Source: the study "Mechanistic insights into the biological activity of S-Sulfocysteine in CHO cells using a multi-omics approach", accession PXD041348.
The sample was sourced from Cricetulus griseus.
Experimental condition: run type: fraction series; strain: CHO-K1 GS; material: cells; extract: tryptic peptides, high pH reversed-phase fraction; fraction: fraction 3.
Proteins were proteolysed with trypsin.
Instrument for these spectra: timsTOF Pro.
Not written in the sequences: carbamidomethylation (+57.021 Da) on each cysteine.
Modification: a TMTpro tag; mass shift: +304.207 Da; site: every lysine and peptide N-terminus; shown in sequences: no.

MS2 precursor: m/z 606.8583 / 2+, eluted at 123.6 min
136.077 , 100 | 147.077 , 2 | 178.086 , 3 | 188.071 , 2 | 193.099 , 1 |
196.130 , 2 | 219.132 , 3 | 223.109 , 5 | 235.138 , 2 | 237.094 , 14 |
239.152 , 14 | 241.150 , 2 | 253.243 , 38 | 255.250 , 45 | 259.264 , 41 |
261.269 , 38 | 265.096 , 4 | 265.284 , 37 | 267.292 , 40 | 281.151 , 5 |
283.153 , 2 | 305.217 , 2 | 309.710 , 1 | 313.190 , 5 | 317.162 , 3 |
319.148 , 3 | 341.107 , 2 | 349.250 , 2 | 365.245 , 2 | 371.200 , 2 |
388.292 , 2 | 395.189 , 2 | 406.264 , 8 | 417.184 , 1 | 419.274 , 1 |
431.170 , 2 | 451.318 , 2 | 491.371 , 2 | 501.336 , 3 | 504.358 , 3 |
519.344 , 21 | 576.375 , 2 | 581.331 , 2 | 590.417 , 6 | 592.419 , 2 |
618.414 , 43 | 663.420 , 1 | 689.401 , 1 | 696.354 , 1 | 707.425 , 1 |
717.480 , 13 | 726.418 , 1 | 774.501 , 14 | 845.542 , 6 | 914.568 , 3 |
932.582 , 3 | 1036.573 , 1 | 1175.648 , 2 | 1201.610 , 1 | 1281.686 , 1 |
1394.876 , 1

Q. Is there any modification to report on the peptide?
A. No, nothing to report.

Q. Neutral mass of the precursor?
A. In daltons, 1211.702, from (m/z − 1.00728) × 2.

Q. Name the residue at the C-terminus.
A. V = valine.

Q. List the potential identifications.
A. TLVVGASYV (99%)

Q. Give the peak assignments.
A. 136.077 = immonium Y, 281.151 = y(2), 305.217 = cleaved tag, 406.264 = b(1), 501.336 = b(2)-H2O, 519.344 = b(2), 590.417 = a(3), 618.414 = b(3), 717.480 = b(4), 774.501 = b(5), 845.542 = b(6), 914.568 = b(7)-H2O, 932.582 = b(7)

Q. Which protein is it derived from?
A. Thioredoxin reductase 1, cytoplasmic (A0A8C2M8P0), residues 331 to 339 (other genes whose proteins hold it: 5).

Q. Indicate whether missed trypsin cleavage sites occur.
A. No missed sites.